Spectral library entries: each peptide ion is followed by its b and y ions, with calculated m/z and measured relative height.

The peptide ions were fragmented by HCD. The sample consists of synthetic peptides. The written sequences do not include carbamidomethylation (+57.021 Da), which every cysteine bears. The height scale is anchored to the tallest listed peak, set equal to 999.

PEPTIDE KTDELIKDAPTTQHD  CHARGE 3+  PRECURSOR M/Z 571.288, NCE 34
(230.150 48) = b(2)
(271.104 999) = y(2)
(345.177 81) = b(3)
(349.659 435) = y(6)++
(385.177 32) = y(7)++
(399.162 97) = y(3)
(472.258 226) = b(8)++
(474.219 81) = b(4)
(500.210 209) = y(4)
(506.738 193) = y(9)++
(507.777 145) = b(9)++
(563.280 48) = y(10)++
(587.304 322) = b(5)
(601.258 274) = y(5)
(619.822 48) = y(11)++
(657.351 32) = b(12)++
(684.344 81) = y(12)++
(698.310 934) = y(6)
(700.388 370) = b(6)
(721.380 48) = b(13)++
(741.857 113) = y(13)++
(769.348 338) = y(7)
(792.381 258) = y(14)++
(828.483 32) = b(7)
(884.374 387) = y(8)
(943.509 48) = b(8)
(1012.469 209) = y(9)
(1014.547 81) = b(9)
(1125.553 64) = y(10)

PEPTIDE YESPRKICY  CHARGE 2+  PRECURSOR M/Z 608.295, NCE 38
(182.081 110) = y(1)
(293.113 519) = b(2)
(342.112 360) = y(2)
(380.145 50) = b(3)
(418.726 60) = y(6)++
(437.743 40) = b(7)++
(462.242 180) = y(7)++
(517.758 80) = b(8)++
(526.763 180) = y(8)++
(583.291 60) = y(4)
(633.299 60) = b(5)
(739.392 70) = y(5)
(761.394 440) = b(6)
(836.445 460) = y(6)
(874.478 130) = b(7)
(923.477 999) = y(7)
(1034.509 70) = b(8)
(1052.519 509) = y(8)

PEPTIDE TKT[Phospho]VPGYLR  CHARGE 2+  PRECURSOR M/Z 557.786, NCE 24
(175.119 40) = y(1)
(230.150 470) = b(2)
(288.203 20) = y(2)
(411.164 60) = b(3)
(507.263 100) = y(8)++
(510.232 60) = b(4)
(605.341 999) = y(5)
(704.409 220) = y(6)
(827.370 10) = b(7)
(885.423 180) = y(7)

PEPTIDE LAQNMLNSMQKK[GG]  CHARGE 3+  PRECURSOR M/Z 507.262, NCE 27
(185.128 529) = b(2)
(261.156 320) = y(1)
(313.187 180) = b(3)
(324.679 130) = y(4)++
(368.195 160) = y(5)++
(389.251 480) = y(2)
(427.230 539) = b(4)
(481.758 140) = y(7)++
(517.309 599) = y(3)
(547.278 210) = y(8)++
(558.270 719) = b(5)
(648.350 579) = y(4)
(668.329 210) = y(10)++
(703.848 999) = y(11)++
(735.382 889) = y(5)
(849.425 969) = y(6)
(962.509 220) = y(7)

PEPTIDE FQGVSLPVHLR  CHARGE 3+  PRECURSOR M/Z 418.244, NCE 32
(175.119 110) = y(1)
(213.135 60) = y(3)++
(262.669 10) = y(4)++
(276.134 110) = b(2)
(288.203 70) = y(2)
(311.195 370) = y(5)++
(333.156 40) = b(3)
(367.737 30) = y(6)++
(411.253 20) = y(7)++
(425.262 270) = y(3)
(524.330 130) = y(4)
(621.383 999) = y(5)
(734.467 60) = y(6)
(821.499 230) = y(7)
(920.568 10) = y(8)

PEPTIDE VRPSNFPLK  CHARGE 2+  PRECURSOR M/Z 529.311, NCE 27
(147.113 609) = y(1)
(256.177 290) = b(2)
(260.197 50) = y(2)
(277.656 10) = b(5)++
(351.190 220) = b(6)++
(357.250 559) = y(3)
(399.716 380) = b(7)++
(401.727 50) = y(7)++
(456.259 40) = b(8)++
(479.777 30) = y(8)++
(504.318 70) = y(4)
(554.305 280) = b(5)
(618.361 10) = y(5)
(701.373 999) = b(6)
(802.446 410) = y(7)
(911.510 549) = b(8)

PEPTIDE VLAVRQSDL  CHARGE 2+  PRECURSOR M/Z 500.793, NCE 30
(132.102 40) = y(1)
(213.160 290) = b(2)
(247.129 30) = y(2)
(284.197 80) = b(3)
(435.246 20) = b(8)++
(451.259 30) = y(8)++
(539.366 20) = b(5)
(618.321 110) = y(5)
(717.389 150) = y(6)
(754.457 20) = b(7)
(788.426 999) = y(7)
(869.484 80) = b(8)
(901.510 160) = y(8)